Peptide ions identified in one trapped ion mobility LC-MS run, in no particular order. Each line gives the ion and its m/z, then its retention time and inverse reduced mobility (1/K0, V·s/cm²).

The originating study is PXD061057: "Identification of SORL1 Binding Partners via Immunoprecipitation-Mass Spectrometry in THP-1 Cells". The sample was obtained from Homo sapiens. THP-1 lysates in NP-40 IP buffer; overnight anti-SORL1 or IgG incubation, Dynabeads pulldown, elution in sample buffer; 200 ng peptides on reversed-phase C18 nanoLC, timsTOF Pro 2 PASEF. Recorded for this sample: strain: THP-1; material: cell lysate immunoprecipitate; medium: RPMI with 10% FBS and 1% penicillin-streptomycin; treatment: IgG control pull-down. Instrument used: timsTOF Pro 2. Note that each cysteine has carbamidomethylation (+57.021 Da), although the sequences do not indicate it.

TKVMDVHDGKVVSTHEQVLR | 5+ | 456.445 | 12.9 min | 0.816
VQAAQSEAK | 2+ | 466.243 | 0.5 min | 0.797
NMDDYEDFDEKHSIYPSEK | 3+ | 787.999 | 19.4 min | 0.930
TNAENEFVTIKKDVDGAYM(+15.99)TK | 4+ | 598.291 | 24.3 min | 0.860
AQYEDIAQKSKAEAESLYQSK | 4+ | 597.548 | 22.0 min | 0.851
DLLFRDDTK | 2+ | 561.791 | 17.4 min | 0.873
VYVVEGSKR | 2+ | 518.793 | 7.2 min | 0.869
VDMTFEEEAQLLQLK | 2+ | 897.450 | 35.8 min | 1.131
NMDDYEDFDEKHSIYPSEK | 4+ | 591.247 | 19.4 min | 0.862
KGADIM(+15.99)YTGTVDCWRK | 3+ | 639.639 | 16.2 min | 0.902
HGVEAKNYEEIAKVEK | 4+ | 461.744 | 11.9 min | 0.791
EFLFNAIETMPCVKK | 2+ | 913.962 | 32.7 min | 1.154
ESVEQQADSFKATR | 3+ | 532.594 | 12.9 min | 0.844
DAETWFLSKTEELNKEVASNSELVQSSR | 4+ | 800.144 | 36.9 min | 1.016
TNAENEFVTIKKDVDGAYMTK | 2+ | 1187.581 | 25.5 min | 1.250
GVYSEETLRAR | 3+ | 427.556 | 11.2 min | 0.762
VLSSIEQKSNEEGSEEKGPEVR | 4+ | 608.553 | 11.9 min | 0.894
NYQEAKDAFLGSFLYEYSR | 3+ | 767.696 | 33.7 min | 0.906
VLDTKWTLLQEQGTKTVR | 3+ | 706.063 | 23.5 min | 0.939
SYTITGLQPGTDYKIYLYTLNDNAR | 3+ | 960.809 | 34.5 min | 1.007
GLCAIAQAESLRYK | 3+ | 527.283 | 22.4 min | 0.827
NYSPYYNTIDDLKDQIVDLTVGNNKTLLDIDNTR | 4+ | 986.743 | 42.5 min | 0.964
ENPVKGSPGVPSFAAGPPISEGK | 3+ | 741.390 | 23.6 min | 0.862
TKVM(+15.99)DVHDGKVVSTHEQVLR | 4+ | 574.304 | 10.4 min | 0.877
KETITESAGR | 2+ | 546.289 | 5.9 min | 0.828
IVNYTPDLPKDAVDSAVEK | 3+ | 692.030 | 24.0 min | 0.855
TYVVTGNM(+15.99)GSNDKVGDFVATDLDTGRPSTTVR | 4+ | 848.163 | 24.6 min | 0.995
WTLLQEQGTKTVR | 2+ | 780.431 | 19.7 min | 1.087
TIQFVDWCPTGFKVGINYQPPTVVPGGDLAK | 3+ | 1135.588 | 41.2 min | 1.109
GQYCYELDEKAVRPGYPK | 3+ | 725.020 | 17.9 min | 0.933
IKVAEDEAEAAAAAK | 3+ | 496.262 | 13.0 min | 0.789
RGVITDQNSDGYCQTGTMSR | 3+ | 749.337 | 12.5 min | 0.873
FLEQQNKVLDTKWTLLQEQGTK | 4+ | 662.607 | 28.0 min | 0.890
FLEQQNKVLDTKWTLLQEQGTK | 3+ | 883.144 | 28.0 min | 1.038
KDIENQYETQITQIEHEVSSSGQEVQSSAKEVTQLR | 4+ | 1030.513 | 35.2 min | 1.110
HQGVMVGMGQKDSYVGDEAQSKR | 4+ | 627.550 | 12.7 min | 0.912
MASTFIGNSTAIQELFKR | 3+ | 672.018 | 35.0 min | 0.919
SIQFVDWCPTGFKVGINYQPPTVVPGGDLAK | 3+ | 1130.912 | 41.0 min | 1.108
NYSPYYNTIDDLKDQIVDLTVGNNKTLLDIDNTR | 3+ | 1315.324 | 42.5 min | 1.200
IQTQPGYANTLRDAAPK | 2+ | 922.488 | 16.3 min | 1.138
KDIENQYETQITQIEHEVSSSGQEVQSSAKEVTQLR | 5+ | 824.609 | 35.2 min | 1.026
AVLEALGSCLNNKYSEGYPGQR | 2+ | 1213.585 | 25.7 min | 1.336